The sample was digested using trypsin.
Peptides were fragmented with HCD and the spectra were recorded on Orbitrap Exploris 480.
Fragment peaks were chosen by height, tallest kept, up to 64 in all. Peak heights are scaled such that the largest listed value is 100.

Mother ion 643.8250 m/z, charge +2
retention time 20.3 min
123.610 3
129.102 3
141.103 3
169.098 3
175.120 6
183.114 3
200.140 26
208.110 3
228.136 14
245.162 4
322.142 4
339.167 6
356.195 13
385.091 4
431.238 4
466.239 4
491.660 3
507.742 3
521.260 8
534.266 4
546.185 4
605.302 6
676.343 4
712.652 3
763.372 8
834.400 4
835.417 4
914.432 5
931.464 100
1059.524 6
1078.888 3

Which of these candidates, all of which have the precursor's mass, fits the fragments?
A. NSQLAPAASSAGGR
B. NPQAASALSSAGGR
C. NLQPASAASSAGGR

The answer is C, NLQPASAASSAGGR. Matched b and y fragment ions: 4 for A, 2 for B and 10 for C.

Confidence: very strong
Fragment matches: 141.103 internal PA-CO, 169.098 internal PA, 175.120 y1, 200.140 a2, 228.136 b2, 339.167 b3-NH3, 356.195 b3, 466.239 y11^2+, 521.260 y12-H2O^2+, 534.266 y6, 605.302 y7, 676.343 y8, 763.372 y9, 914.432 y11-NH3, 931.464 y11, 1059.524 y12